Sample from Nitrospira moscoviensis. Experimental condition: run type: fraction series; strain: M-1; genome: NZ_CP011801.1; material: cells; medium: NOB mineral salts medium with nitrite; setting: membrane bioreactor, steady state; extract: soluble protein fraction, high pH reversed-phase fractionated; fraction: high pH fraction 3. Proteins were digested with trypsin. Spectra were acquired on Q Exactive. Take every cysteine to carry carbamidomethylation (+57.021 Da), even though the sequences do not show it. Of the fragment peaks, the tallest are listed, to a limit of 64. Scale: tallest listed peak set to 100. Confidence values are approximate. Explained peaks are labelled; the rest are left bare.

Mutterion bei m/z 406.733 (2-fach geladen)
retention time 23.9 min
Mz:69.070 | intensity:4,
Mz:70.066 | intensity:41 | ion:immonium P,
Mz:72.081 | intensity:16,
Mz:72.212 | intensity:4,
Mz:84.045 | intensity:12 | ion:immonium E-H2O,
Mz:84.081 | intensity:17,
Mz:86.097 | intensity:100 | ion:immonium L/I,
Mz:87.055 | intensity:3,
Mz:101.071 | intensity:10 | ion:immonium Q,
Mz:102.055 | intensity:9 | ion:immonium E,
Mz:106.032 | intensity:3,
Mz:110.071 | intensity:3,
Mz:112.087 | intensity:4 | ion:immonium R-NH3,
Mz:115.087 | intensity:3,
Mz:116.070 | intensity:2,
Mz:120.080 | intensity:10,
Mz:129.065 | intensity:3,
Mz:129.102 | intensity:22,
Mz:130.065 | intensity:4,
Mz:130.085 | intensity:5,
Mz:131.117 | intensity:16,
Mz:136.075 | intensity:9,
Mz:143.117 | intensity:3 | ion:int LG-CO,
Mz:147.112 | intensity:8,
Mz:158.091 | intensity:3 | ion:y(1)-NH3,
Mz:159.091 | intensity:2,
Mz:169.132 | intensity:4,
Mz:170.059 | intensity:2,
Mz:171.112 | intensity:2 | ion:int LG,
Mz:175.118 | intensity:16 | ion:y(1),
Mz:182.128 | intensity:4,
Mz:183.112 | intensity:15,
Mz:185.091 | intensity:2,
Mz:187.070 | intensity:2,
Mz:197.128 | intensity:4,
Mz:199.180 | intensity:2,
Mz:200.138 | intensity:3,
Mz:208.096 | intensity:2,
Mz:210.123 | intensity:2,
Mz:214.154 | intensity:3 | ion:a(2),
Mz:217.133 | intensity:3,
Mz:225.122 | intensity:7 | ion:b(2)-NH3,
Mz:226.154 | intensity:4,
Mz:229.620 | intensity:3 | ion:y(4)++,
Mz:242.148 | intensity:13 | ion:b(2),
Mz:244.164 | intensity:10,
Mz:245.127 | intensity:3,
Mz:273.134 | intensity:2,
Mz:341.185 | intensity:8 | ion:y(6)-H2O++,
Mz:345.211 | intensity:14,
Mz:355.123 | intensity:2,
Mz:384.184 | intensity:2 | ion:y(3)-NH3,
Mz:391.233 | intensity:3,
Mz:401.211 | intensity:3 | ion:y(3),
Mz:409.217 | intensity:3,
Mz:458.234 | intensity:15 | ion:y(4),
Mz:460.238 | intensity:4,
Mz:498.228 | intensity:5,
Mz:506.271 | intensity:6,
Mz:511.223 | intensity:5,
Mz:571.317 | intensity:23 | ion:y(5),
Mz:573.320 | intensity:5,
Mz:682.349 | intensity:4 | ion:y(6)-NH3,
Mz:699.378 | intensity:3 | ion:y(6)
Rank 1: IQLGPER (secure)
Chemical formula: C35H61N11O11
Share of listed intensity explained: 54%
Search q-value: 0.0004
Species: Nitrospira moscoviensis